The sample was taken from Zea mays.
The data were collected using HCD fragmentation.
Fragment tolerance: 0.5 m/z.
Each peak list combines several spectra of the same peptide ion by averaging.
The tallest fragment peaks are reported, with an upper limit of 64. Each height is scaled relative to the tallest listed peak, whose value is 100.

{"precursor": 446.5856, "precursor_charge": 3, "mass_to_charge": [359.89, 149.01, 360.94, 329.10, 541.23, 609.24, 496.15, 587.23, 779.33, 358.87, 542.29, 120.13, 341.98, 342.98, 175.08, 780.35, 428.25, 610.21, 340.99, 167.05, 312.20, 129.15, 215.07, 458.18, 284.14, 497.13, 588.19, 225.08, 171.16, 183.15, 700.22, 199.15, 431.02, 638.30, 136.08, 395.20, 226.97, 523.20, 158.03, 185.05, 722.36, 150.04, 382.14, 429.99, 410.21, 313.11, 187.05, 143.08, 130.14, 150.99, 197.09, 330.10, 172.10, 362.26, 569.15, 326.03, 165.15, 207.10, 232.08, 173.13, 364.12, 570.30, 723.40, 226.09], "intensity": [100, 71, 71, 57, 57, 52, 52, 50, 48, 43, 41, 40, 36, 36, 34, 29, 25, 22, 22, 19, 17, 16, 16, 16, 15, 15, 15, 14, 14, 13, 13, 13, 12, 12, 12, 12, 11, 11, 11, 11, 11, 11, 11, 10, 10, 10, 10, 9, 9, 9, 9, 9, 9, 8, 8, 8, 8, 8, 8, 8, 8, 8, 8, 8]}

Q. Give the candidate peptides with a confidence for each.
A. KALDLPIEEPGR (very high, 99%)

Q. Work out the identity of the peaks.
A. 158.03 y1-NH3+, 165.15 y3++, 175.08 y1+, 215.07 y2-NH3+ or b4++, 232.08 y2+, 329.10 y3+, 410.21 b4-H2O+, 428.25 b4+, 458.18 y4+, 541.23 b5+, 587.23 y5+, 588.19 y5+ isotope, 638.30 b6+

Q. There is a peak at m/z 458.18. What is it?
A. m/z 458.18 = y4+; the last 4 residues (EPGR), charge 1+.

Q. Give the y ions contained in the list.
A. y1, y2, y3, y4 and y5.